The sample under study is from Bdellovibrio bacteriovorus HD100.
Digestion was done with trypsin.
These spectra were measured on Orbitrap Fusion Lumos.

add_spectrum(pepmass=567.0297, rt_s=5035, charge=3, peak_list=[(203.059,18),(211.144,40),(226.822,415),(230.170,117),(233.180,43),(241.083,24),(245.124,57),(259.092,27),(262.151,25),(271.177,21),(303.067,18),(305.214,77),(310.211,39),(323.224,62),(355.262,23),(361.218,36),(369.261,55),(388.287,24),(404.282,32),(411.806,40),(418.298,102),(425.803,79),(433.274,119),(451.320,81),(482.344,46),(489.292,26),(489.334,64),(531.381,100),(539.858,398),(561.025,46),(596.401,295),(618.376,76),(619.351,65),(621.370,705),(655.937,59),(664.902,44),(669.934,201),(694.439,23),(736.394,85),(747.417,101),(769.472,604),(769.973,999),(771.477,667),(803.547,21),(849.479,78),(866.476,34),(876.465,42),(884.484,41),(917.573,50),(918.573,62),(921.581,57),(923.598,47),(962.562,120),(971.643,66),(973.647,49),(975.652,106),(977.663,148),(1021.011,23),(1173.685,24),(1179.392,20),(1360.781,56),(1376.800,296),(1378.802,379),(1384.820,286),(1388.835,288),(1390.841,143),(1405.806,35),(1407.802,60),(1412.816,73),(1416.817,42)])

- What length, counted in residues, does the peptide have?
  Peptide length = 9 residues.

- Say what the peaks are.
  {"y2-NH3": 245.12, "y2": 262.15, "whole tag": 305.21, "y3": 361.22, "b1++": 369.26, "b2++": 425.80, "b3++": 482.34, "b4++": 539.86, "precursor-H2O+++": 561.03, "b5++": 596.40, "y5": 621.37, "b6++": 669.93, "y6": 736.39, "y7": 849.48, "y8": 962.56}

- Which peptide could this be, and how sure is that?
  [+304.2071]-K[+304.2071]LIDLFVSR (confidence 0.99)